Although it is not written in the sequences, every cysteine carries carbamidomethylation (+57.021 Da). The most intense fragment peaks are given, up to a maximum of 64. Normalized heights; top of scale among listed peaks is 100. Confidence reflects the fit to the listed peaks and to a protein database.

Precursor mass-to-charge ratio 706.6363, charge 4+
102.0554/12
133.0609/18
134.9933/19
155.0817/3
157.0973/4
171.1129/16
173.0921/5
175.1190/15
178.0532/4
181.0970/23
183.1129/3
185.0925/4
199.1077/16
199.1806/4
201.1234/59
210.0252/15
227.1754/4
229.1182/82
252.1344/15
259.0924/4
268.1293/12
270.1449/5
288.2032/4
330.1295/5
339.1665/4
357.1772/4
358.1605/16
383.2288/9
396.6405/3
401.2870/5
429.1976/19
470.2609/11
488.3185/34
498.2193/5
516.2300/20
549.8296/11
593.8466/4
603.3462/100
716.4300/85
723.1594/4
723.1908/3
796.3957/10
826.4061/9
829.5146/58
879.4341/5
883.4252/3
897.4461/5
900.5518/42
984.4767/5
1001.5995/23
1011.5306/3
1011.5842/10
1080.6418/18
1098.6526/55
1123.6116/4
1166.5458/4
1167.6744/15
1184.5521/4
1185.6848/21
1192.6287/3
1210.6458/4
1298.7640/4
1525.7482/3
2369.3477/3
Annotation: 175.1190 (y1 +R), 288.2032 (y2 +L), 401.2870 (y3 +I), 488.3185 (y4 +S), 603.3462 (y5 +D), 716.4300 (y6 +I), 829.5146 (y7 +L), 900.5518 (y8 +A), 1001.5995 (y9 +T), 1098.6526 (y10 +P), 549.8296 (y10++), 1185.6848 (y11 +S), 1298.7640 (y12 +L), 229.1182 (b2 +VE), 358.1605 (b3 +E), 429.1976 (b4 +A), 516.2300 (b5 +S), 826.4061 (b8 +PGR), 1525.7482 (b15), 1080.6418 (y10-H2O), 1167.6744 (y11-H2O), 498.2193 (b5-H2O), 201.1234 (a2), 155.0817 (internal PG), 157.0973 (internal SP-CO), 171.1129 (internal PT-CO), 173.0921 (internal TA), 181.0970 (internal PT-H2O), 185.0925 (internal SP), 199.1077 (internal PT), 199.1806 (internal LL-CO), 227.1754 (internal LL), 252.1344 (internal PTA-H2O), 259.0924 (internal EE), 270.1449 (internal PTA), 330.1295 (internal EEA), 357.1772 (internal SPTA), 383.2288 (internal PTAL), 102.0554 (immonium E)
Candidate: VEEASPGRPSSVDTLLSPTALIDSILR - high, 99%
Modifications: none; Elemental formula: C122H207N33O43; Precursor mass error: +4.8 ppm; Matched intensity: 84%; Cleavages seen: 17 of 26; From protein: Heat shock factor protein 1 (HSF1, Q00613); Species: Homo sapiens; Residues whose order the peaks leave open: V1-E2, P6-R8, P9-L15

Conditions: This one is from Homo sapiens. Sample details: strain: U2OS; material: cells; method: Q Exactive HF; fraction: F5. The proteins had been digested by trypsin. Fragmentation = HCD.